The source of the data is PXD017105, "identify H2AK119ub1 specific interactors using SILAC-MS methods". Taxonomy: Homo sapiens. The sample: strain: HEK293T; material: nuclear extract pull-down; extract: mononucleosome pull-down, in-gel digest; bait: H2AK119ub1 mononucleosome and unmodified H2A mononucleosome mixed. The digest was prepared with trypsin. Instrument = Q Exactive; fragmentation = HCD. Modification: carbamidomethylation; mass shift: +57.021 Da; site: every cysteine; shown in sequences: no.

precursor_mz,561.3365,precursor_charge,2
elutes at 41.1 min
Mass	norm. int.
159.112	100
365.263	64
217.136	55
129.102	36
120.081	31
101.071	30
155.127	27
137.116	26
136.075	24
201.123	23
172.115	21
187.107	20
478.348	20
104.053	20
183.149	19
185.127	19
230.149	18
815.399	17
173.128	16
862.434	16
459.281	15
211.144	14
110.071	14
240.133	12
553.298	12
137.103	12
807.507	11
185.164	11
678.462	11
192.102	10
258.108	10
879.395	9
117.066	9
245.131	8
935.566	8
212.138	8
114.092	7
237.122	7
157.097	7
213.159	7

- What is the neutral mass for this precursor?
  (m/z − 1.00728) × 2 = 1120.658 Da.

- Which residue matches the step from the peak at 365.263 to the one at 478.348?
  Spacing 113.085 -> leucine or isoleucine (L/I), residue mass 113.084.

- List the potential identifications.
  1. SVQETVLPIK(+8.01)	high, 99%

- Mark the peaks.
  101.071 -> imm Q | 137.116 -> y1-H2O | 155.127 -> y1 | 159.112 -> a2 | 187.107 -> b2 | 365.263 -> y3 | 459.281 -> y8-H2O^2 | 478.348 -> y4 | 678.462 -> y6 | 807.507 -> y7 | 935.566 -> y8

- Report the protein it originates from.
  Methyl-CpG-binding protein 2 (MECP2, P51608), residues 295 to 304.

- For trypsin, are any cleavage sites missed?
  Missed cleavages: none.

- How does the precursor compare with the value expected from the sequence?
  The calculated m/z equals 561.3364; accordingly, the error equals +0.1 ppm.

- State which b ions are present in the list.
  b2.